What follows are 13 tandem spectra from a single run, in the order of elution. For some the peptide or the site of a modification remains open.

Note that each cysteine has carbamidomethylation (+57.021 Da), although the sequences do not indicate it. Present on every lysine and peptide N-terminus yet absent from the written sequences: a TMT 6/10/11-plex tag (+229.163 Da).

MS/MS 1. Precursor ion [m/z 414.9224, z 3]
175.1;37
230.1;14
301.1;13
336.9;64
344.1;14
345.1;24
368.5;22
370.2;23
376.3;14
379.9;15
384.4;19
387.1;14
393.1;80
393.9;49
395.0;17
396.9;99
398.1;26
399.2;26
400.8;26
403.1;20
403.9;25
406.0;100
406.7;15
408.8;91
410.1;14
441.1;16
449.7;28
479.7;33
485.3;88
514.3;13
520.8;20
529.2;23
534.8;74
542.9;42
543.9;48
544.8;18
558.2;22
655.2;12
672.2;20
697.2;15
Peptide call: AREQLAAVR
Conf.: 75%
Alternatives: none
Peak identities:
175.1;37 (y1)
230.1;14 (unassigned)
301.1;13 (b1)
336.9;64 (unassigned)
344.1;14 (unassigned)
345.1;24 (y3)
368.5;22 (unassigned)
370.2;23 (unassigned)
376.3;14 (unassigned)
379.9;15 (unassigned)
384.4;19 (unassigned)
387.1;14 (unassigned)
393.1;80 (unassigned)
393.9;49 (unassigned)
395.0;17 (unassigned)
396.9;99 (unassigned)
398.1;26 (unassigned)
399.2;26 (unassigned)
400.8;26 (unassigned)
403.1;20 (unassigned)
403.9;25 (unassigned)
406.0;100 (unassigned)
406.7;15 (unassigned)
408.8;91 (precursor-H2O+++)
410.1;14 (unassigned)
441.1;16 (unassigned)
449.7;28 (b6++)
479.7;33 (unassigned)
485.3;88 (b7++)
514.3;13 (unassigned)
520.8;20 (unassigned)
529.2;23 (y5)
534.8;74 (b8++)
542.9;42 (unassigned)
543.9;48 (unassigned)
544.8;18 (unassigned)
558.2;22 (unassigned)
655.2;12 (unassigned)
672.2;20 (unassigned)
697.2;15 (unassigned)

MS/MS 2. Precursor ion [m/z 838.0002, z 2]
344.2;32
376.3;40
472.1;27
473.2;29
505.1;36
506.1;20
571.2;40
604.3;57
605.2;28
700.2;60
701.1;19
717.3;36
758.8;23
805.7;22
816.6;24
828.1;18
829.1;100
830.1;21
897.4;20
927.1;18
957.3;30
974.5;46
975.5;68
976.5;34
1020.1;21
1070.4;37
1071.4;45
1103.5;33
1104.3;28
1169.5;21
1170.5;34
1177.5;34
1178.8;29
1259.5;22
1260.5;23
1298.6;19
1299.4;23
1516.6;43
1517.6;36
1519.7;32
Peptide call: NAGVEGSLIVEK selected as M+1
Conf.: 90%
Alternatives: QLQTAVSNVEK (confidence 5%)
Peak identities (top candidate):
344.2;32 (b1)
376.3;40 (y1)
472.1;27 (b3)
473.2;29 (unassigned)
505.1;36 (y2)
506.1;20 (unassigned)
571.2;40 (b4)
604.3;57 (y3)
605.2;28 (y3 13C)
700.2;60 (b5)
701.1;19 (b5 13C)
717.3;36 (y4)
758.8;23 (unassigned)
805.7;22 (unassigned)
816.6;24 (unassigned)
828.1;18 (precursor-H2O++)
829.1;100 (unassigned)
830.1;21 (unassigned)
897.4;20 (unassigned)
927.1;18 (unassigned)
957.3;30 (b8)
974.5;46 (y7)
975.5;68 (unassigned)
976.5;34 (unassigned)
1020.1;21 (unassigned)
1070.4;37 (b9)
1071.4;45 (unassigned)
1103.5;33 (y8)
1104.3;28 (y8 13C)
1169.5;21 (b10)
1170.5;34 (unassigned)
1177.5;34 (unassigned)
1178.8;29 (unassigned)
1259.5;22 (y10)
1260.5;23 (unassigned)
1298.6;19 (b11)
1299.4;23 (unassigned)
1516.6;43 (unassigned)
1517.6;36 (unassigned)
1519.7;32 (unassigned)

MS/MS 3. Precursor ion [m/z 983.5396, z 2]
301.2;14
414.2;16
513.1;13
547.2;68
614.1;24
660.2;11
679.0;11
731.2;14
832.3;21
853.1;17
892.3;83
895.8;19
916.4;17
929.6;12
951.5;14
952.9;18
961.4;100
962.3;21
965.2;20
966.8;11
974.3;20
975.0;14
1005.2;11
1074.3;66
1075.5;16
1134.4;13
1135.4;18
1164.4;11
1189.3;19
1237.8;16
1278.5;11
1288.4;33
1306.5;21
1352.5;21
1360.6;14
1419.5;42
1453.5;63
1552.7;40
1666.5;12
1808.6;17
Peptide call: ALVTYDLETAIPSSTR
Conf.: 99%
Alternatives: none
Peak identities:
301.2;14 (b1)
414.2;16 (b2)
513.1;13 (b3)
547.2;68 (y5)
614.1;24 (b4)
660.2;11 (y6)
679.0;11 (unassigned)
731.2;14 (y7)
832.3;21 (y8)
853.1;17 (unassigned)
892.3;83 (b6)
895.8;19 (unassigned)
916.4;17 (unassigned)
929.6;12 (unassigned)
951.5;14 (unassigned)
952.9;18 (unassigned)
961.4;100 (y9)
962.3;21 (y9 13C)
965.2;20 (unassigned)
966.8;11 (unassigned)
974.3;20 (precursor-H2O++)
975.0;14 (unassigned)
1005.2;11 (b7)
1074.3;66 (y10)
1075.5;16 (y10 13C)
1134.4;13 (b8)
1135.4;18 (unassigned)
1164.4;11 (unassigned)
1189.3;19 (y11)
1237.8;16 (unassigned)
1278.5;11 (a10)
1288.4;33 (b10-H2O)
1306.5;21 (b10)
1352.5;21 (y12)
1360.6;14 (unassigned)
1419.5;42 (b11)
1453.5;63 (y13)
1552.7;40 (y14)
1666.5;12 (unassigned)
1808.6;17 (unassigned)

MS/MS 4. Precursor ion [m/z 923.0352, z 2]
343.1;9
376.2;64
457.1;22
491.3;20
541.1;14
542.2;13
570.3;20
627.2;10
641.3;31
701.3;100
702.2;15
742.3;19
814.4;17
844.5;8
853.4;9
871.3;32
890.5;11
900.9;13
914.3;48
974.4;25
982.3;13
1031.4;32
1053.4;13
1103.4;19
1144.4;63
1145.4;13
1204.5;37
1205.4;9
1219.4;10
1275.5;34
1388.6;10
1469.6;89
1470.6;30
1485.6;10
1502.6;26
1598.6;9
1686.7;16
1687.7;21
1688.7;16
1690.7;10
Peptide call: LNLATECLPLDK
Conf.: 99%
Alternatives: none
Peak identities:
343.1;9 (b1)
376.2;64 (y1)
457.1;22 (b2)
491.3;20 (y2)
541.1;14 (unassigned)
542.2;13 (unassigned)
570.3;20 (b3)
627.2;10 (unassigned)
641.3;31 (b4)
701.3;100 (y4)
702.2;15 (y4 13C)
742.3;19 (b5)
814.4;17 (y5)
844.5;8 (unassigned)
853.4;9 (b6-H2O)
871.3;32 (b6)
890.5;11 (unassigned)
900.9;13 (unassigned)
914.3;48 (precursor-H2O++)
974.4;25 (y6)
982.3;13 (unassigned)
1031.4;32 (b7)
1053.4;13 (unassigned)
1103.4;19 (y7)
1144.4;63 (b8)
1145.4;13 (b8 13C)
1204.5;37 (y8)
1205.4;9 (y8 13C)
1219.4;10 (unassigned)
1275.5;34 (y9)
1388.6;10 (y10)
1469.6;89 (b11)
1470.6;30 (b11 13C)
1485.6;10 (y11-NH3)
1502.6;26 (y11)
1598.6;9 (unassigned)
1686.7;16 (unassigned)
1687.7;21 (unassigned)
1688.7;16 (unassigned)
1690.7;10 (unassigned)

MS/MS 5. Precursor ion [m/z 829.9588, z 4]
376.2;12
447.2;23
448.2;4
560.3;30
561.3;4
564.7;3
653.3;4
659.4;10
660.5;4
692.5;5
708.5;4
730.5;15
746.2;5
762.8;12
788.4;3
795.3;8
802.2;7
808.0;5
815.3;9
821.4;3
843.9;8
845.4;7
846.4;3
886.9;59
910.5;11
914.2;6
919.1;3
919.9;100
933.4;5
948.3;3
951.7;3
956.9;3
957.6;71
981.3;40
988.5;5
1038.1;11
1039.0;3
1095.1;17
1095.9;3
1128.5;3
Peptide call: DDKASYVAWGHSTVVNPWGEVLAK
Conf.: 90%
Alternatives: none
Peak identities:
376.2;12 (y1)
447.2;23 (y2)
448.2;4 (y2 13C)
560.3;30 (y3)
561.3;4 (y3 13C)
564.7;3 (y8++)
653.3;4 (unassigned)
659.4;10 (y4)
660.5;4 (y4 13C)
692.5;5 (unassigned)
708.5;4 (unassigned)
730.5;15 (b16+++)
746.2;5 (unassigned)
762.8;12 (unassigned)
788.4;3 (y5)
795.3;8 (unassigned)
802.2;7 (unassigned)
808.0;5 (unassigned)
815.3;9 (y13++)
821.4;3 (unassigned)
843.9;8 (b19+++)
845.4;7 (y6)
846.4;3 (y6 13C)
886.9;59 (b20+++)
910.5;11 (unassigned)
914.2;6 (unassigned)
919.1;3 (unassigned)
919.9;100 (b21+++)
933.4;5 (unassigned)
948.3;3 (unassigned)
951.7;3 (unassigned)
956.9;3 (unassigned)
957.6;71 (b22+++)
981.3;40 (b23+++)
988.5;5 (b14++)
1038.1;11 (b15++)
1039.0;3 (unassigned)
1095.1;17 (b16++)
1095.9;3 (unassigned)
1128.5;3 (y8)

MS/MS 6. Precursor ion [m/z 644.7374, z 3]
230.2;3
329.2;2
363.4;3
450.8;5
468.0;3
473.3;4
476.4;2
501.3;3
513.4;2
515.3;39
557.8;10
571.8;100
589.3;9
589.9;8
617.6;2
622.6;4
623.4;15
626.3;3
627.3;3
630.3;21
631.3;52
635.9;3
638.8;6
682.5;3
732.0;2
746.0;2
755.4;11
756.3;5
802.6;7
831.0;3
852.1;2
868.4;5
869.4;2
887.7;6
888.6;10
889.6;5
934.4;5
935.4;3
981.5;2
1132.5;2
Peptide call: VLALEILPERVPTPR
Conf.: 90%
Alternatives: none
Peak identities:
230.2;3 (unassigned)
329.2;2 (b1)
363.4;3 (y6++)
450.8;5 (unassigned)
468.0;3 (unassigned)
473.3;4 (unassigned)
476.4;2 (y8++)
501.3;3 (unassigned)
513.4;2 (b3)
515.3;39 (unassigned)
557.8;10 (unassigned)
571.8;100 (unassigned)
589.3;9 (y10++)
589.9;8 (unassigned)
617.6;2 (unassigned)
622.6;4 (unassigned)
623.4;15 (unassigned)
626.3;3 (b4)
627.3;3 (unassigned)
630.3;21 (unassigned)
631.3;52 (unassigned)
635.9;3 (unassigned)
638.8;6 (precursor-H2O+++)
682.5;3 (b10++)
732.0;2 (unassigned)
746.0;2 (y13++)
755.4;11 (b5)
756.3;5 (b5 13C)
802.6;7 (y14++)
831.0;3 (b13++)
852.1;2 (unassigned)
868.4;5 (b6)
869.4;2 (b6 13C)
887.7;6 (unassigned)
888.6;10 (unassigned)
889.6;5 (unassigned)
934.4;5 (y8-NH3)
935.4;3 (y8-NH3 13C)
981.5;2 (b7)
1132.5;2 (unassigned)

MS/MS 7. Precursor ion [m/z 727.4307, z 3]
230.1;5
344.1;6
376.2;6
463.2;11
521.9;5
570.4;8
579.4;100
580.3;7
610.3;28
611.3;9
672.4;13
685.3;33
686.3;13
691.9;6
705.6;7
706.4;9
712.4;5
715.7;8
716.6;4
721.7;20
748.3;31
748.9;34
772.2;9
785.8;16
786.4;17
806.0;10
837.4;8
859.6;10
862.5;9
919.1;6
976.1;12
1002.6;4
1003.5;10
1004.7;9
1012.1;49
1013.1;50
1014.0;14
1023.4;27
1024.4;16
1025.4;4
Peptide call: NLLDKDWNIFSK
Conf.: 99%
Alternatives: none
Peak identities:
230.1;5 (unassigned)
344.1;6 (b1)
376.2;6 (y1)
463.2;11 (y2)
521.9;5 (b5++)
570.4;8 (unassigned)
579.4;100 (b6++)
580.3;7 (unassigned)
610.3;28 (y3)
611.3;9 (y3 13C)
672.4;13 (b7++)
685.3;33 (b4)
686.3;13 (b4 13C)
691.9;6 (unassigned)
705.6;7 (unassigned)
706.4;9 (y4-NH3)
712.4;5 (unassigned)
715.7;8 (unassigned)
716.6;4 (unassigned)
721.7;20 (precursor-H2O+++)
748.3;31 (unassigned)
748.9;34 (y8++)
772.2;9 (unassigned)
785.8;16 (unassigned)
786.4;17 (b9++)
806.0;10 (y9++)
837.4;8 (y5)
859.6;10 (b10++)
862.5;9 (y10++)
919.1;6 (y11++)
976.1;12 (unassigned)
1002.6;4 (unassigned)
1003.5;10 (unassigned)
1004.7;9 (unassigned)
1012.1;49 (unassigned)
1013.1;50 (unassigned)
1014.0;14 (unassigned)
1023.4;27 (y6)
1024.4;16 (y6 13C)
1025.4;4 (unassigned)

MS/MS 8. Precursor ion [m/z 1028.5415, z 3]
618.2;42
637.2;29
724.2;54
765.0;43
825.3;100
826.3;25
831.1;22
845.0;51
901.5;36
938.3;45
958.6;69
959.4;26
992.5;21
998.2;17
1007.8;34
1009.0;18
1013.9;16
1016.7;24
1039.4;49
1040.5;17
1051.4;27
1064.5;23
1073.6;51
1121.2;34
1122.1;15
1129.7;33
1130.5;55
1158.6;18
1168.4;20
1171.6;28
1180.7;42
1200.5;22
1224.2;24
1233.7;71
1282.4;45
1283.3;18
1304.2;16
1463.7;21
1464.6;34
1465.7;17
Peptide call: LCDRLELASLQCLNETLTSCTK
Conf.: 99%
Alternatives: none
Peak identities:
618.2;42 (b3)
637.2;29 (y3)
724.2;54 (y4)
765.0;43 (b11++)
825.3;100 (y5)
826.3;25 (y5 13C)
831.1;22 (unassigned)
845.0;51 (b12++)
901.5;36 (b13++)
938.3;45 (y6)
958.6;69 (b14++)
959.4;26 (unassigned)
992.5;21 (unassigned)
998.2;17 (unassigned)
1007.8;34 (unassigned)
1009.0;18 (unassigned)
1013.9;16 (b15-H2O++)
1016.7;24 (b6)
1039.4;49 (y7)
1040.5;17 (y7 13C)
1051.4;27 (unassigned)
1064.5;23 (b16-H2O++)
1073.6;51 (b16++)
1121.2;34 (b17-H2O++)
1122.1;15 (unassigned)
1129.7;33 (unassigned)
1130.5;55 (b17++)
1158.6;18 (unassigned)
1168.4;20 (y8)
1171.6;28 (b18-H2O++)
1180.7;42 (b18++)
1200.5;22 (b8)
1224.2;24 (b19++)
1233.7;71 (y19++)
1282.4;45 (y9)
1283.3;18 (y9 13C)
1304.2;16 (b20++)
1463.7;21 (unassigned)
1464.6;34 (unassigned)
1465.7;17 (unassigned)

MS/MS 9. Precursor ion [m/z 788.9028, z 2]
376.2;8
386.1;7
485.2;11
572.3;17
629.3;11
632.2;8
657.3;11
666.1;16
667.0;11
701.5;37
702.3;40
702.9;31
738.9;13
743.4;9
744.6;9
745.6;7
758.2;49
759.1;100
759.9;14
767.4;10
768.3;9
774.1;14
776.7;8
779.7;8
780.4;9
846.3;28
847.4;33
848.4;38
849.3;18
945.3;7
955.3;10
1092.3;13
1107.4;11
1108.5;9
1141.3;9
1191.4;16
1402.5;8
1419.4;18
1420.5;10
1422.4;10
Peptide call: GVVFCYWFNR
Conf.: 90%
Alternatives: none
Peak identities:
376.2;8 (unassigned)
386.1;7 (b2)
485.2;11 (b3)
572.3;17 (unassigned)
629.3;11 (unassigned)
632.2;8 (b4)
657.3;11 (unassigned)
666.1;16 (unassigned)
667.0;11 (unassigned)
701.5;37 (unassigned)
702.3;40 (unassigned)
702.9;31 (unassigned)
738.9;13 (unassigned)
743.4;9 (unassigned)
744.6;9 (unassigned)
745.6;7 (unassigned)
758.2;49 (unassigned)
759.1;100 (unassigned)
759.9;14 (unassigned)
767.4;10 (unassigned)
768.3;9 (unassigned)
774.1;14 (b5-H2O)
776.7;8 (unassigned)
779.7;8 (precursor-H2O++)
780.4;9 (unassigned)
846.3;28 (unassigned)
847.4;33 (unassigned)
848.4;38 (unassigned)
849.3;18 (unassigned)
945.3;7 (y6)
955.3;10 (b6)
1092.3;13 (y7)
1107.4;11 (unassigned)
1108.5;9 (unassigned)
1141.3;9 (b7)
1191.4;16 (y8)
1402.5;8 (b9)
1419.4;18 (unassigned)
1420.5;10 (unassigned)
1422.4;10 (unassigned)

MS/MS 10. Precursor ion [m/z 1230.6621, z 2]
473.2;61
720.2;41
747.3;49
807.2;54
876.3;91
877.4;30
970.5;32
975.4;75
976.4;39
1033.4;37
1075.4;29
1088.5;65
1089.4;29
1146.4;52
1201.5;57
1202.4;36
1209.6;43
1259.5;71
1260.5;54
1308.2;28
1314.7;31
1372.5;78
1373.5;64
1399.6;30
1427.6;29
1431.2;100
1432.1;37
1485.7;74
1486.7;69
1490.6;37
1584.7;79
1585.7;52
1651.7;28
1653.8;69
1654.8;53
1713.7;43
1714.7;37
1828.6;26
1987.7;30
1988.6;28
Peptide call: GMGMNSPELLLLVENCPK
Conf.: 99%
Alternatives: none
Peak identities:
473.2;61 (y2)
720.2;41 (b5)
747.3;49 (y4)
807.2;54 (b6)
876.3;91 (y5)
877.4;30 (y5 13C)
970.5;32 (unassigned)
975.4;75 (y6)
976.4;39 (y6 13C)
1033.4;37 (b8)
1075.4;29 (unassigned)
1088.5;65 (y7)
1089.4;29 (y7 13C)
1146.4;52 (b9)
1201.5;57 (y8)
1202.4;36 (y8 13C)
1209.6;43 (unassigned)
1259.5;71 (b10)
1260.5;54 (b10 13C)
1308.2;28 (unassigned)
1314.7;31 (y9)
1372.5;78 (b11)
1373.5;64 (b11 13C)
1399.6;30 (unassigned)
1427.6;29 (y10)
1431.2;100 (unassigned)
1432.1;37 (unassigned)
1485.7;74 (b12)
1486.7;69 (b12 13C)
1490.6;37 (unassigned)
1584.7;79 (b13)
1585.7;52 (b13 13C)
1651.7;28 (unassigned)
1653.8;69 (y12)
1654.8;53 (y12 13C)
1713.7;43 (b14)
1714.7;37 (b14 13C)
1828.6;26 (unassigned)
1987.7;30 (b16)
1988.6;28 (b16 13C)

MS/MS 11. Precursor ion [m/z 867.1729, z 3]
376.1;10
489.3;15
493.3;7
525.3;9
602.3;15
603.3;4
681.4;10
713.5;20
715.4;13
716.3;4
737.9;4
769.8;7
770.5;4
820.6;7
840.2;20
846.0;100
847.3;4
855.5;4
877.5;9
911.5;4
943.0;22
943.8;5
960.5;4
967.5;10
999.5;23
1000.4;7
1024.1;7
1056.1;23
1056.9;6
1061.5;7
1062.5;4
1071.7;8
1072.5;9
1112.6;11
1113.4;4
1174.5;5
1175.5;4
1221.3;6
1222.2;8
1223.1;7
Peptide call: M(+15.99)KLSDFNDITNMLLLK
Conf.: 90%
Alternatives: none
Peak identities:
376.1;10 (y1)
489.3;15 (y2)
493.3;7 (unassigned)
525.3;9 (b5++)
602.3;15 (y3)
603.3;4 (y3 13C)
681.4;10 (unassigned)
713.5;20 (b8++)
715.4;13 (y4)
716.3;4 (unassigned)
737.9;4 (unassigned)
769.8;7 (b9++)
770.5;4 (unassigned)
820.6;7 (b10++)
840.2;20 (unassigned)
846.0;100 (unassigned)
847.3;4 (b3)
855.5;4 (unassigned)
877.5;9 (b11++)
911.5;4 (unassigned)
943.0;22 (b12++)
943.8;5 (unassigned)
960.5;4 (y6)
967.5;10 (unassigned)
999.5;23 (b13++)
1000.4;7 (unassigned)
1024.1;7 (unassigned)
1056.1;23 (b14++)
1056.9;6 (unassigned)
1061.5;7 (y7)
1062.5;4 (y7 13C)
1071.7;8 (unassigned)
1072.5;9 (unassigned)
1112.6;11 (b15++ or y15++)
1113.4;4 (unassigned)
1174.5;5 (y8)
1175.5;4 (y8 13C)
1221.3;6 (unassigned)
1222.2;8 (unassigned)
1223.1;7 (unassigned)

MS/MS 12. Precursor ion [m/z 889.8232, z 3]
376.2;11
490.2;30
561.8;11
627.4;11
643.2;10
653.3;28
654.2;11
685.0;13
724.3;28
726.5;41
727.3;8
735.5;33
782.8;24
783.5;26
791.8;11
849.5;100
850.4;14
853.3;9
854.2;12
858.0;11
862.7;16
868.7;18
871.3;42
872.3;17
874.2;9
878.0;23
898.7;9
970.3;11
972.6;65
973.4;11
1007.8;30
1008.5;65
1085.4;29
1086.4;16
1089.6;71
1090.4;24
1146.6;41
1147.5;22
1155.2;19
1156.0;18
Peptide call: HYLPLSSILDTLDVM(+15.99)AYNK
Conf.: 99%
Alternatives: none
Peak identities:
376.2;11 (y1)
490.2;30 (y2)
561.8;11 (unassigned)
627.4;11 (b9++)
643.2;10 (b3)
653.3;28 (y3)
654.2;11 (y3 13C)
685.0;13 (b10++)
724.3;28 (y4)
726.5;41 (b11-H2O++)
727.3;8 (unassigned)
735.5;33 (b11++)
782.8;24 (unassigned)
783.5;26 (unassigned)
791.8;11 (b12++)
849.5;100 (b13++)
850.4;14 (unassigned)
853.3;9 (b5 or y5-H2O)
854.2;12 (unassigned)
858.0;11 (unassigned)
862.7;16 (unassigned)
868.7;18 (unassigned)
871.3;42 (y5)
872.3;17 (y5 13C)
874.2;9 (unassigned)
878.0;23 (unassigned)
898.7;9 (unassigned)
970.3;11 (y6)
972.6;65 (b15++)
973.4;11 (unassigned)
1007.8;30 (unassigned)
1008.5;65 (b16++)
1085.4;29 (y7)
1086.4;16 (y7 13C)
1089.6;71 (b17++)
1090.4;24 (unassigned)
1146.6;41 (b18++)
1147.5;22 (unassigned)
1155.2;19 (unassigned)
1156.0;18 (unassigned)

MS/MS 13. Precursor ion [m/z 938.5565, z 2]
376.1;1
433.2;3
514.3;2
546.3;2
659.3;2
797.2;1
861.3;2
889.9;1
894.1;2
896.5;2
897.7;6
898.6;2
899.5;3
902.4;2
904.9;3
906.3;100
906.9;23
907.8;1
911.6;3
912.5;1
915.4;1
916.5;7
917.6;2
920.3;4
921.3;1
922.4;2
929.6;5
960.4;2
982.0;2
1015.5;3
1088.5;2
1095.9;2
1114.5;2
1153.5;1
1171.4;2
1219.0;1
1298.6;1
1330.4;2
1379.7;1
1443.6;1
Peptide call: NGLTM(+15.99)VVQELLGK
Conf.: 90%
Alternatives: none
Peak identities:
376.1;1 (unassigned)
433.2;3 (y2)
514.3;2 (unassigned)
546.3;2 (unassigned)
659.3;2 (unassigned)
797.2;1 (unassigned)
861.3;2 (unassigned)
889.9;1 (unassigned)
894.1;2 (unassigned)
896.5;2 (unassigned)
897.7;6 (unassigned)
898.6;2 (unassigned)
899.5;3 (y6-NH3)
902.4;2 (unassigned)
904.9;3 (unassigned)
906.3;100 (unassigned)
906.9;23 (unassigned)
907.8;1 (unassigned)
911.6;3 (unassigned)
912.5;1 (unassigned)
915.4;1 (unassigned)
916.5;7 (y6)
917.6;2 (y6 13C)
920.3;4 (unassigned)
921.3;1 (unassigned)
922.4;2 (unassigned)
929.6;5 (precursor-H2O++)
960.4;2 (b7)
982.0;2 (unassigned)
1015.5;3 (y7)
1088.5;2 (unassigned)
1095.9;2 (unassigned)
1114.5;2 (unassigned)
1153.5;1 (unassigned)
1171.4;2 (unassigned)
1219.0;1 (unassigned)
1298.6;1 (unassigned)
1330.4;2 (unassigned)
1379.7;1 (unassigned)
1443.6;1 (unassigned)

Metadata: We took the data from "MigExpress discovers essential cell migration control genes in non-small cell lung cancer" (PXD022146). Species sampled: Homo sapiens. Proteomes of 54 non-small cell lung cancer cell lines, classed by measured migration speed, were profiled to find genes whose expression differs between fast- and slow-migrating cells. Cell lines were multiplexed with TMT10plex together with a pooled reference, and each plex was fractionated before LC-MS. Conditions of this sample: material: cultured cells (cell lysate); medium: RPMI with 10% FBS. Digestion protease: trypsin. Acquisition details: instrument Orbitrap Fusion Lumos, fragmentation CID. Expect fragment mass errors of up to 0.5 m/z.